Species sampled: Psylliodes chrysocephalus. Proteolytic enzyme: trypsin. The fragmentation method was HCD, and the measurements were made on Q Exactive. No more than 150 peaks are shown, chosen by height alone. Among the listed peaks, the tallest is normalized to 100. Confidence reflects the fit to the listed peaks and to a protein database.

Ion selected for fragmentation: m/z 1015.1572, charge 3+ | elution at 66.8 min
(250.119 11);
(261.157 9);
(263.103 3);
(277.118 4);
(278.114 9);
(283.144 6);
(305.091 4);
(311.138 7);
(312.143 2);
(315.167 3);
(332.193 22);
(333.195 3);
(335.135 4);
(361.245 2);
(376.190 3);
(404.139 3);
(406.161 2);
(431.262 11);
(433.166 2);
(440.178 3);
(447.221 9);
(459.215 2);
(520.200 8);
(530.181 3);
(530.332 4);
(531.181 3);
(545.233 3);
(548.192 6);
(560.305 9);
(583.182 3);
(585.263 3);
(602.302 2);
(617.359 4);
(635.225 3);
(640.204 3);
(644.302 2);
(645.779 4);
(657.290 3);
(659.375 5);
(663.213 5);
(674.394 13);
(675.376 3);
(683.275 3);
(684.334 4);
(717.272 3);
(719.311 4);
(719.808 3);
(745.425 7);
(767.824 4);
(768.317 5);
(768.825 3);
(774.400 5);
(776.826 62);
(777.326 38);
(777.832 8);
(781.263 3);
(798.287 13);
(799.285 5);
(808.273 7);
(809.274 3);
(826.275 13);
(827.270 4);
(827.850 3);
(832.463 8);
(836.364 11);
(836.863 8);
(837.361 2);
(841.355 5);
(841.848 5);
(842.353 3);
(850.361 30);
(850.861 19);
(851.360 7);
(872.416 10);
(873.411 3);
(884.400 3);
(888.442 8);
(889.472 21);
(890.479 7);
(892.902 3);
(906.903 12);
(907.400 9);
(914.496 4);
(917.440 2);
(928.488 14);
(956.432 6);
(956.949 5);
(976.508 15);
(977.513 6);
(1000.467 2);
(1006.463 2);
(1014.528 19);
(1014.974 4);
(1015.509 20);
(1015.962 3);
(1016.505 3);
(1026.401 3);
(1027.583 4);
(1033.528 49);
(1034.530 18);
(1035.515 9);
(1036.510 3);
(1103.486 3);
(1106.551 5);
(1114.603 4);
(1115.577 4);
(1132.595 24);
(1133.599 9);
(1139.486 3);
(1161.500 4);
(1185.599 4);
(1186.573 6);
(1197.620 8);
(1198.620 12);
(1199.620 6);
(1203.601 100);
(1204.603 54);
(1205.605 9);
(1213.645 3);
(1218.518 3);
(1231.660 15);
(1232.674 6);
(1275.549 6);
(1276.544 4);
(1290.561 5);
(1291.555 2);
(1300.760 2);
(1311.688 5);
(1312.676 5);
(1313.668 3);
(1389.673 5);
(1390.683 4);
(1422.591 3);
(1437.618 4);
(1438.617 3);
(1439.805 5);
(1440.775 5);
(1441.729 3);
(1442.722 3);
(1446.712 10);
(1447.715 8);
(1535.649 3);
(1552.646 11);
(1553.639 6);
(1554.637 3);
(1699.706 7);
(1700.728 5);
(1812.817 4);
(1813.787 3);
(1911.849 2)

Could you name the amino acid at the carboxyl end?
Lysine, K.

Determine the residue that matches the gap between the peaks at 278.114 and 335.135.
The distance between the peaks is 57.021, which fits the residue mass of glycine (G), 57.021.

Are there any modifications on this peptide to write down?
No, there is none to report.

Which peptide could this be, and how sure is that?
* NYGPELKDDEEFDFIVVGSGSAGSVVANK (99%)

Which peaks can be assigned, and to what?
250.119 a2; 261.157 y2; 263.103 int. FD; 277.118 int. EF; 278.114 b2; 315.167 y3-NH3; 332.193 y3; 333.195 y3 isotope; 335.135 b3; 376.190 int. DFI; 406.161 int. EEF; 431.262 y4; 459.215 b8^2; 530.332 y5; 617.359 y6; 645.779 b11^2; 657.290 b6-NH3; 674.394 y7; 719.311 b12^2; 719.808 b12^2 isotope; 745.425 y8; 767.824 b13-H2O^2; 768.317 b13-NH3^2; 768.825 b13-NH3^2 isotope; 776.826 b13^2; 777.326 b13^2 isotope; 777.832 b13^2 2nd isotope; 832.463 y9; 841.355 b14-H2O^2; 850.361 b14^2; 850.861 b14^2 isotope; 851.360 b14^2 2nd isotope; 889.472 y10; 890.479 y10 isotope; 906.903 b15^2; 907.400 b15^2 isotope; 917.440 b8; 956.432 b16^2; 976.508 y11; 977.513 y11 isotope; 1033.528 y12; 1034.530 y12 isotope; 1114.603 y13-H2O; 1115.577 y13-NH3; 1132.595 y13; 1133.599 y13 isotope; 1161.500 b10; 1213.645 y14-H2O; 1231.660 y14; 1232.674 y14 isotope; 1290.561 b11; 1291.555 b11 isotope; 1437.618 b12; 1438.617 b12 isotope; 1552.646 b13; 1553.639 b13 isotope; 1554.637 b13 2nd isotope; 1699.706 b14; 1812.817 b15; 1911.849 b16

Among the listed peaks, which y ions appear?
y2, y3, y4, y5, y6, y7, y8, y9, y10, y11, y12, y13 and y14.

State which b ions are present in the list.
b2, b3, b8, b10, b11, b12, b13, b14, b15 and b16.

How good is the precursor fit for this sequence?
Error +1.3 ppm vs. calculated m/z 1015.1559.

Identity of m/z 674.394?
m/z: 674.394 | Ion: y7 | Description: the last 7 residues (GSVVANK), charge 1+